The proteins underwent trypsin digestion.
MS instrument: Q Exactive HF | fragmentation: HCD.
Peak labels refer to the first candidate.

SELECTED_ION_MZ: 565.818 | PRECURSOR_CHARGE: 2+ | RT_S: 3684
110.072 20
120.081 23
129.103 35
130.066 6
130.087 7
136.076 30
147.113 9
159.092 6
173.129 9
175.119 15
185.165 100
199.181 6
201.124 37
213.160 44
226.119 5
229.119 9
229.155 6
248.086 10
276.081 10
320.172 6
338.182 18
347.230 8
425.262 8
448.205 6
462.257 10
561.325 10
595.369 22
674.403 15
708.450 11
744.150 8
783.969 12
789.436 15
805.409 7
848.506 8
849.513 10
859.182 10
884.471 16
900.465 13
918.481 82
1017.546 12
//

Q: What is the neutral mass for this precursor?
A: 1129.621 Da [(m/z − 1.00728) × 2].

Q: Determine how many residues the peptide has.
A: It has 10 residues.

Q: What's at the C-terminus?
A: Residue: lysine (K).

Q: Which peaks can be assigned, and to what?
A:
147.113	y1 +K
347.230	y3 +SL
462.257	y4 +D
561.325	y5 +V
674.403	y6 +L
789.436	y7 +D
918.481	y8 +E
1017.546	y9 +V
213.160	b2 +LV
129.103	y1-H2O
130.087	y1-NH3
900.465	y8-H2O
185.165	a2
173.129	internal SL-CO
201.124	internal SL
229.119	internal VE

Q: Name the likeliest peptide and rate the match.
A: {"LVEDLVDSLK": "firm"}

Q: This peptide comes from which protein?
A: Reticulon (rtn3, A0A8M9PNQ3), residues 1033 to 1042; number of other genes with the same peptide: 2.

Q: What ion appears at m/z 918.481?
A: The identity of the m/z 918.481 peak is y8: the last 8 residues (EDLVDSLK), charge 1+.